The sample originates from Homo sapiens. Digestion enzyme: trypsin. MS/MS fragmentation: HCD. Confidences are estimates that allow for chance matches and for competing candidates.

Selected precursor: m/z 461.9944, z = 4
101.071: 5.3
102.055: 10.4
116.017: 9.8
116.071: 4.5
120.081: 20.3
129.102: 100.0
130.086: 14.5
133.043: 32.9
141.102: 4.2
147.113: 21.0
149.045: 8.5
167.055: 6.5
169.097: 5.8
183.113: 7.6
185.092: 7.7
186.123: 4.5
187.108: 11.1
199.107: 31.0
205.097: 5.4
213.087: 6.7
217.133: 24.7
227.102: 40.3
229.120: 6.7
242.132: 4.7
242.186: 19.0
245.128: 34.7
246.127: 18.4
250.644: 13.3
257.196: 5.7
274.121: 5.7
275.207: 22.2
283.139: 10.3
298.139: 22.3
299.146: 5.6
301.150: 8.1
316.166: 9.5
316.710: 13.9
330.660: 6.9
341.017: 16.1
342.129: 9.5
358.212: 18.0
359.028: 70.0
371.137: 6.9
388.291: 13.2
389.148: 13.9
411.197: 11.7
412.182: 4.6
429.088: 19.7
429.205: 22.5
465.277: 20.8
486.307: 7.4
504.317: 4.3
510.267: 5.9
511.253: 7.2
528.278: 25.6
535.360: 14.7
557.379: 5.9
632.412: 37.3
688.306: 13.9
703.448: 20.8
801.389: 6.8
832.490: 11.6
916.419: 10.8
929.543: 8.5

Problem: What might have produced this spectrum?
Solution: N[Deamidated]GKQVC[Carbamidomethyl]LDPEAPFLKK - very likely, 95%

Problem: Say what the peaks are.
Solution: 147.113 [y1], 275.207 [y2], 388.291 [y3], 535.360 [y4], 632.412 [y5], 316.710 [y5++], 703.448 [y6], 832.490 [y7], 929.543 [y8], 465.277 [y8++], 301.150 [b3], 429.205 [b4], 528.278 [b5], 688.306 [b6], 801.389 [b7], 916.419 [b8], 129.102 [y1-H2O], 130.086 [y1-NH3], 257.196 [y2-H2O], 283.139 [b3-H2O], 411.197 [b4-H2O], 412.182 [b4-NH3], 510.267 [b5-H2O], 511.253 [b5-NH3], 298.139 [internal PEA], 316.166 [internal APF], 342.129 [internal DPE], 358.212 [internal PFL], 389.148 [internal C[Carbamidomethyl]LD], 486.307 [internal PFLK], 101.071 [imm(Q)], 102.055 [imm(E)], 120.081 [imm(F)], 133.043 [imm(C(cam))]